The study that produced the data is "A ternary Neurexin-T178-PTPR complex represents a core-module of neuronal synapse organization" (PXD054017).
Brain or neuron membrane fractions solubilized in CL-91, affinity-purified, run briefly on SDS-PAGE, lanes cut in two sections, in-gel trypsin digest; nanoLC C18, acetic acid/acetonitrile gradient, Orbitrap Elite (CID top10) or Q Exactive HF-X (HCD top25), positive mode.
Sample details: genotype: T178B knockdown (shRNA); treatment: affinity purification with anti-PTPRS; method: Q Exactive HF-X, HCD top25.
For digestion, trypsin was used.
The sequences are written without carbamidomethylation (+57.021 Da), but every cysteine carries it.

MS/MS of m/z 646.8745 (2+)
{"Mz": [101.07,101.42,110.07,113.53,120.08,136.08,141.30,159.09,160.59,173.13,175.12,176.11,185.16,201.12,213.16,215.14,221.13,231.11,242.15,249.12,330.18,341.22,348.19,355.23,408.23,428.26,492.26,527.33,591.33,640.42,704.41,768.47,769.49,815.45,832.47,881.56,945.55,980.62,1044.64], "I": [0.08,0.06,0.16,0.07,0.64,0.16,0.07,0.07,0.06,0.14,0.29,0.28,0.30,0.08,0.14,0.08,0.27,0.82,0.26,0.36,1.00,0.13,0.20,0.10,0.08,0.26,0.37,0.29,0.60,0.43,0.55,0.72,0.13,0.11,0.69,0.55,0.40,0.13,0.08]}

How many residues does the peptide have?
Its length is 11 residues.

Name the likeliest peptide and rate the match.
FTVIQLVGM(+15.99)LR (99%)

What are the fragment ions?
175.12: y1; 492.26: y4; 591.33: y5; 704.41: y6; 832.47: y7; 945.55: y8; 249.12: b2; 348.19: b3; 428.26: y4-CH4SO; 527.33: y5-CH4SO; 640.42: y6-CH4SO; 768.47: y7-CH4SO; 815.45: y7-NH3; 408.23: y7-NH3 2+; 980.62: y9-CH4SO; 231.11: b2-H2O; 330.18: b3-H2O; 221.13: a2; 173.13: internal-TV-CO; 185.16: internal-VI-CO; 201.12: internal-TV; 213.16: internal-VI; 242.15: internal-IQ; 341.22: internal-VIQ; 101.07: immonium Q; 120.08: immonium F